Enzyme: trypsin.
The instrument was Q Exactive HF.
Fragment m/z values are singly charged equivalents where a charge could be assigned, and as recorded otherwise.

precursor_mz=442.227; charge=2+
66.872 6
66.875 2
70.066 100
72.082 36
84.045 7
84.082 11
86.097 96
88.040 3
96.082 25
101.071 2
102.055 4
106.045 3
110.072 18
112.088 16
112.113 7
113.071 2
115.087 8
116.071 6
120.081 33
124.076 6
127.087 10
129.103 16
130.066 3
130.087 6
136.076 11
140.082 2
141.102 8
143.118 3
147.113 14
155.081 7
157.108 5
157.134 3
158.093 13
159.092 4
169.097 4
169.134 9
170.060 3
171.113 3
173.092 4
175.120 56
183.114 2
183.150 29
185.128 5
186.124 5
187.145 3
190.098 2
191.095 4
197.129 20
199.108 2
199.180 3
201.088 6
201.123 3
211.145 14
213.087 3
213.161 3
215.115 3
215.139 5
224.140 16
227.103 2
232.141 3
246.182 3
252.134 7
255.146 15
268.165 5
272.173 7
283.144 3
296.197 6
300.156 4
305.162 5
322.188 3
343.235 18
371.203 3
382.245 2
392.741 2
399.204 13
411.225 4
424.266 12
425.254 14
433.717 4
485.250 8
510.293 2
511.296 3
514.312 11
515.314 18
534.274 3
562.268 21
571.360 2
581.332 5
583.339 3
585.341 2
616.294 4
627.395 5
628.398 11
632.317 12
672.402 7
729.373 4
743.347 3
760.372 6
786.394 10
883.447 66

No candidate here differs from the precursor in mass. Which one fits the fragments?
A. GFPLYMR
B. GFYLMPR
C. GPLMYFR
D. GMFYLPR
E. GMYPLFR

C fits best. Number of matched b and y ions: 1 for A, 2 for B, 9 for C, 2 for D and 3 for E.

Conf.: 0.90
Other contenders: PGLMYFR, 0.10
Fragment assignments for the first candidate:
175.120: y1
322.188: y2
485.250: y3
616.294: y4
729.373: y5
155.081: b2
268.165: b3
399.204: b4
562.268: b5
157.108: y1-H2O
158.093: y1-NH3
305.162: y2-NH3
127.087: a2
534.274: a5
433.717: parent-NH3 2+
883.447: parent
70.066: P immonium
86.097: L/I immonium
112.088: R-NH3 immonium
120.081: F immonium
136.076: Y immonium